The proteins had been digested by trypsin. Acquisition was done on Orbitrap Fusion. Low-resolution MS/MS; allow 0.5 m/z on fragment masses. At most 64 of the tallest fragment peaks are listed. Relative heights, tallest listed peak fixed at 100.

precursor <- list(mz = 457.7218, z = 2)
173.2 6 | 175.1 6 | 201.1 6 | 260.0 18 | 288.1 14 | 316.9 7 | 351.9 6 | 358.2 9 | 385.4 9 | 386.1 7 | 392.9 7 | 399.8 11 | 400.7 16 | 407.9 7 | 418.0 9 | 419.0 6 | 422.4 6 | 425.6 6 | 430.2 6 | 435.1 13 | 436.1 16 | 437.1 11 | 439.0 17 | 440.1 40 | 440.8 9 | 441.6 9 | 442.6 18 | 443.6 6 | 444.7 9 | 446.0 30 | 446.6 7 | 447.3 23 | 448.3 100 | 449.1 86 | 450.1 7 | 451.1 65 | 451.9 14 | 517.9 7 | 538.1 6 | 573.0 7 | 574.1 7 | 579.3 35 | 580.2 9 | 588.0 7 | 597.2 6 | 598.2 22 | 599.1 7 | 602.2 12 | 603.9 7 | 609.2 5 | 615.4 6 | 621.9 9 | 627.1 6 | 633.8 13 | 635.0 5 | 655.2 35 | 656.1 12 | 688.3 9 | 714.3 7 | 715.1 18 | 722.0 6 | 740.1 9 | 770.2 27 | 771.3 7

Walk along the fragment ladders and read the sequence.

Precursor: m/z 457.7218; charge: 2+; neutral mass: 913.429 Da.

y fragments, read from the C-terminus, starting with one water and one proton (19.018):
y1 175.1: +156.1 = R
y2 288.1: +113.0 = L/I
y3 451.1: +163.0 = Y
y4 598.2: +147.1 = F
y5 655.2: +57.0 = G
y6 770.2: +115.0 = D
Beyond the last y ion, up to the whole peptide (MH+): 144.2 = possibly G + S

b ladder as read from the N-terminus, with a proton (1.007) as the base:
b? 260.0: +259.0 = possibly C(+57.02) + V, or K/Q + M
b? 316.9: +56.9 = G
b? 627.1: +310.2 = possibly F + Y, or M(+15.99) + Y
b? 740.1: +113.0 = L/I
The whole peptide (MH+ - H2O) lies 156.3 above the last b ion, matching R

So far the sequence reads [144.2]DGFYLR, with masses in place of the unread parts. L stands for leucine or isoleucine, which have the same mass.

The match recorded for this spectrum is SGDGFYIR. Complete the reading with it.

- SG: calculated 144.053, observed 144.2
Its calculated mass is 913.429 Da, and the precursor gives 913.429.

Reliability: secure
What each peak is: y1 (175.1), b3 (260.0), y2 (288.1), b4 (316.9), b5-H2O (446.0), precursor-H2O 2+ (448.3), y3 (451.1), y3 isotope (451.9), y4 (598.2), b6-H2O (609.2), b6 (627.1), y5 (655.2), y5 isotope (656.1), b7 (740.1), y6 (770.2), y6 isotope (771.3)